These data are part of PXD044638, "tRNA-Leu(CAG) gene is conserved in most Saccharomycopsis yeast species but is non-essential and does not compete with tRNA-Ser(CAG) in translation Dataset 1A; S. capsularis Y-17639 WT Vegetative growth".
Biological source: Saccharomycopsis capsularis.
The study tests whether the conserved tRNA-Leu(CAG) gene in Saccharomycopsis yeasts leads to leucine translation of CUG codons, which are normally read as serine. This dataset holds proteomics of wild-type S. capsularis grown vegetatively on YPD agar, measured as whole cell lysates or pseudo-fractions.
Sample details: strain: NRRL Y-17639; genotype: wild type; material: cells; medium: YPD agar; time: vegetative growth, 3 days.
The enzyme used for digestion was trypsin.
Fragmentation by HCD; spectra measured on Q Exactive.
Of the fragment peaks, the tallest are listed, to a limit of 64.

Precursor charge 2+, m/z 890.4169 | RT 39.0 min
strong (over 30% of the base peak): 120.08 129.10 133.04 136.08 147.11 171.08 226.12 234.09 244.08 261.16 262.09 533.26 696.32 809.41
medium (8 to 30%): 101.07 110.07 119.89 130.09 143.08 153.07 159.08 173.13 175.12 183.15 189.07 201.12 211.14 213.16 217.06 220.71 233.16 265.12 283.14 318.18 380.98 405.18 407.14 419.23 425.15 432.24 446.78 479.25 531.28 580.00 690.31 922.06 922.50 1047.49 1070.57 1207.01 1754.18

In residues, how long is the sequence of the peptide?
16 residues in total.

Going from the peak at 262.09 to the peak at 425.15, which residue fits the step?
The spacing comes out at 163.06. That corresponds to tyrosine (Y), residue mass 163.06.

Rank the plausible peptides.
C[+57.0215]TYGTGAFLLYNTGNK
Probability correct: 0.99
Alternative assignments: none in contention

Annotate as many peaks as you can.
136.08,immonium Y
262.09,b2
129.10,y1-H2O
120.08,immonium F
261.16,y2
234.09,a2
533.26,y5
696.32,y6
147.11,y1
133.04,a1
809.41,y7
244.08,b2-H2O
922.50,y8
318.18,y3
419.23,y4
407.14,b3-H2O
265.12,internal TY
425.15,b3
159.08,internal GT
130.09,y1-NH3

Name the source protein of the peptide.
glycerol kinase (DASC09_035780, A0AAV5QQ15, Saccharomycopsis crataegensis), residues 341 to 356.

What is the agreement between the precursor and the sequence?
The computed m/z is 890.4222; the error is therefore -5.9 ppm.

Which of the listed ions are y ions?
y1, y2, y3, y4, y5, y6, y7 and y8.